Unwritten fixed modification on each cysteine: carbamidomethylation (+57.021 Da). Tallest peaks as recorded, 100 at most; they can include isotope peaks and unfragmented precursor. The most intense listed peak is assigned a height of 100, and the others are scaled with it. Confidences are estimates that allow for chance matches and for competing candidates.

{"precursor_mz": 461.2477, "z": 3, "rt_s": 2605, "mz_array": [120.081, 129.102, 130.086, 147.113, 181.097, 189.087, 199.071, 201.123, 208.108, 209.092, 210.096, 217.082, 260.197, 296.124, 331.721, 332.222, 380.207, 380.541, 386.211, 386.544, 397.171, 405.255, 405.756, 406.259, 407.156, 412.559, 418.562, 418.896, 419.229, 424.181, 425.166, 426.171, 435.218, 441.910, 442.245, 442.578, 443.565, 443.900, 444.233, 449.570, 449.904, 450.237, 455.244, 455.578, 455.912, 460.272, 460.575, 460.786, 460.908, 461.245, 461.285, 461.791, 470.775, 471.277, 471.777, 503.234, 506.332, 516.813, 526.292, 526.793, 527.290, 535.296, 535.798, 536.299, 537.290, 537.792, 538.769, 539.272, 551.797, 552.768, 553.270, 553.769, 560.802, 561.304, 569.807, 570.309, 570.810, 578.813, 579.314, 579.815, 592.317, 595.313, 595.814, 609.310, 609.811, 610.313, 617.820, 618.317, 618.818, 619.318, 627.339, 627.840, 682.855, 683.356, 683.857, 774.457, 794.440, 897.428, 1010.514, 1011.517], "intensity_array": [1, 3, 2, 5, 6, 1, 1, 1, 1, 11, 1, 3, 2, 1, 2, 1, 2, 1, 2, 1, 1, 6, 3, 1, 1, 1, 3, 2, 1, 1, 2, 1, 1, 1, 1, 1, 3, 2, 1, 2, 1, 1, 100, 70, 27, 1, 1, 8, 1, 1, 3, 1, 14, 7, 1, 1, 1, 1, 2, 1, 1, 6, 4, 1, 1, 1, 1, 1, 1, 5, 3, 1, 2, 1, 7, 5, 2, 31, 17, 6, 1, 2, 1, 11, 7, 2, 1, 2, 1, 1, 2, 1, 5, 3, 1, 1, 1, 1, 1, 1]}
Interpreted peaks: 147.113: y1 +K | 260.197: y2 +L | 506.332: y4 +FV | 331.721: y5(2+) +R | 405.255: y6(2+) +F | 470.775: y7(2+) +M | 535.296: y8(2+) +E | 578.813: y9(2+) +S | 386.211: y9(3+) | 627.339: y10(2+) +P | 418.562: y10(3+) | 618.317: b10(2+) | 129.102: y1-H2O | 130.086: y1-NH3 | 526.292: y8-H2O(2+) | 569.807: y9-H2O(2+) | 208.108: b2-H2O | 209.092: b2-NH3 | 296.124: b3-NH3 | 424.181: b4-H2O | 425.166: b4-NH3 | 503.234: b8-H2O(2+) | 552.768: b9-H2O(2+) | 609.310: b10-H2O(2+) | 455.244: prec-H2O(3+) | 461.245: prec(3+) | 189.087: int(SE-CO) | 199.071: int(SE-H2O) | 217.082: int(SE) | 435.218: int(MFR) | 120.081: imm F | 210.096: b2-NH3 iso1 | 332.222: y5(2+) iso1 | 386.544: y9(3+) iso1 | 405.756: y6(2+) iso1 | 406.259: y6(2+) iso2 | 418.896: y10(3+) iso1 | 419.229: y10(3+) iso2 | 426.171: b4-NH3 iso1 | 455.578: prec-H2O(3+) iso1 | 455.912: prec-H2O(3+) iso2 | 471.277: y7(2+) iso1 | 471.777: y7(2+) iso2 | 526.793: y8-H2O(2+) iso1 | 527.290: y8-H2O(2+) iso2 | 535.798: y8(2+) iso1 | 536.299: y8(2+) iso2 | 553.270: b9-H2O(2+) iso1 | 553.769: b9-H2O(2+) iso2 | 570.309: y9-H2O(2+) iso1 | 570.810: y9-H2O(2+) iso2 | 579.314: y9(2+) iso1 | 579.815: y9(2+) iso2 | 609.811: b10-H2O(2+) iso1 | 610.313: b10-H2O(2+) iso2 | 618.818: b10(2+) iso1 | 619.318: b10(2+) iso2 | 627.840: y10(2+) iso1
Top hit: QPSEMFRFVLK
Match probability: 99%
Modifications: none
Molecular formula: C64H100N16O16S
Monoisotopic mass: 1380.7224 Da
Precursor neutral mass: 1380.721 Da

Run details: The sample: run type: standard. Note that fragmentation was by HCD. Sample: chemically synthesised peptides.